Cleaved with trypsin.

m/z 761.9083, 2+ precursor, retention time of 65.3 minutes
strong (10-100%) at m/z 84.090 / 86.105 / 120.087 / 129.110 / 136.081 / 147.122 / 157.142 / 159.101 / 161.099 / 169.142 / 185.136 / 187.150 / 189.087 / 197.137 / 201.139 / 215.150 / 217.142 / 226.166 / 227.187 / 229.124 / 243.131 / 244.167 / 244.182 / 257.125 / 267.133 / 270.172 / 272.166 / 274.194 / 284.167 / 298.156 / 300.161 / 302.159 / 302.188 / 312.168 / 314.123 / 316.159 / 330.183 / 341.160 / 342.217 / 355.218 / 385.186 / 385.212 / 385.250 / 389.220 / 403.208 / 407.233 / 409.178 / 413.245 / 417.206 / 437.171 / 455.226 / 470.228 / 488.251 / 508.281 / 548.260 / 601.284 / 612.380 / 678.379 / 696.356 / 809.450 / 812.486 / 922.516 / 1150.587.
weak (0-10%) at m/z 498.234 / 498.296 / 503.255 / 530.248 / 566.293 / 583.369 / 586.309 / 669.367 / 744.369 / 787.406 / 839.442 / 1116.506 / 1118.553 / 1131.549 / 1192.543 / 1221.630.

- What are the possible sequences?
  STLADIIMGLTYPK (confidence 99%)

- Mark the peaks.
  161.099 [a_2]; 189.087 [b_2]; 244.167 [y_2]; 272.166 [int(GLT)]; 284.167 [b_3-H2O]; 300.161 [int(LAD)]; 302.159 [b_3]; 389.220 [y_3-H2O]; 403.208 [int(MGLT)]; 407.233 [y_3]; 413.245 [int(LADI)]; 470.228 [b_5-H2O]; 488.251 [b_5]; 508.281 [y_4]; 678.379 [y_6]; 809.450 [y_7]; 922.516 [y_8]; 1150.587 [y_10]; 1221.630 [y_11]

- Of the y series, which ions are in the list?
  y2, y3, y4, y6, y7, y8, y10 and y11.